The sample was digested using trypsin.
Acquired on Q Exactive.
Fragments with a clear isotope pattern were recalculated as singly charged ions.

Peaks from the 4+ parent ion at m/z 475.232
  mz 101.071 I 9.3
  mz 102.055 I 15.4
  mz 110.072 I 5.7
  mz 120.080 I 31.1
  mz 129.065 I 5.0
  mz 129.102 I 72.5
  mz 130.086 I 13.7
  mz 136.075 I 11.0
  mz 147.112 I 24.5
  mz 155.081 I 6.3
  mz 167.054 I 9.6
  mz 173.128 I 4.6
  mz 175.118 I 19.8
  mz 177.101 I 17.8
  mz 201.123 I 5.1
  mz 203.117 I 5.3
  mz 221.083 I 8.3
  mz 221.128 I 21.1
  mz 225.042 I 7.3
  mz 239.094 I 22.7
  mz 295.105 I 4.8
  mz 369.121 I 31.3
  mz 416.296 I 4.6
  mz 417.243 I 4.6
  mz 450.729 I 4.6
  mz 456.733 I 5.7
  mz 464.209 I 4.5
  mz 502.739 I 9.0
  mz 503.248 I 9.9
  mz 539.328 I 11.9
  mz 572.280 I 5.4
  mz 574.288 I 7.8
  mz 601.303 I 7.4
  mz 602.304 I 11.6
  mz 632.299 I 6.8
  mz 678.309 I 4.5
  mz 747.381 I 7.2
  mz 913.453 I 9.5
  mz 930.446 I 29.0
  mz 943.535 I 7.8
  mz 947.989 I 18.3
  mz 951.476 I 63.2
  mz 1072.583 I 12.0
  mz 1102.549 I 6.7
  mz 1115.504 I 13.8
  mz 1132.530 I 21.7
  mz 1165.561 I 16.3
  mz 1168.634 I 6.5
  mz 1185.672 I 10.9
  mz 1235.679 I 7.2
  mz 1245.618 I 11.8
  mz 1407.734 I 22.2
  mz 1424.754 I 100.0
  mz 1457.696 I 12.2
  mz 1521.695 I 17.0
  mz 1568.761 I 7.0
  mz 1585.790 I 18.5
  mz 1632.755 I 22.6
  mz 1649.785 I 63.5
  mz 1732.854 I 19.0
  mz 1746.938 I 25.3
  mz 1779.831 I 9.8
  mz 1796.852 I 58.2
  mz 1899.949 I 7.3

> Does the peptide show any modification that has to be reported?
Yes, the peptide has oxidation on M5.

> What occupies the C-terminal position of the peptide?
Lysine [K].

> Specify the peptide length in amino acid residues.
Peptide length = 15 residues.

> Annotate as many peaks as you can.
147.11 y1+; 502.74 y8++; 1132.53 y9+; 1245.62 y10+; 1521.70 y12+; 1649.79 y13+; 1796.85 y14+; 1165.56 b9+; 129.10 y1-H2O+; 130.09 y1-NH3+; 1115.50 y9-NH3+; 1457.70 y12-CH4SO+; 1585.79 y13-CH4SO+; 1632.76 y13-NH3+; 1732.85 y14-CH4SO+; 1779.83 y14-NH3+; 221.13 a2+; 101.07 imm Q; 102.06 imm E; 120.08 imm F

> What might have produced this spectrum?
TFKEM(ox)LQDRESQNQK (confidence 99%)

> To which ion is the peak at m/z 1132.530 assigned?
The peak at m/z 1132.530 is y9+: the last 9 residues (QDRESQNQK), charge 1+.

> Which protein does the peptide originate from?
LIM domain only protein 7 (LMO7, Q8WWI1), residues 780 to 794.

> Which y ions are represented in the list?
y1, y8, y9, y10, y12, y13 and y14.

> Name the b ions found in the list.
b9.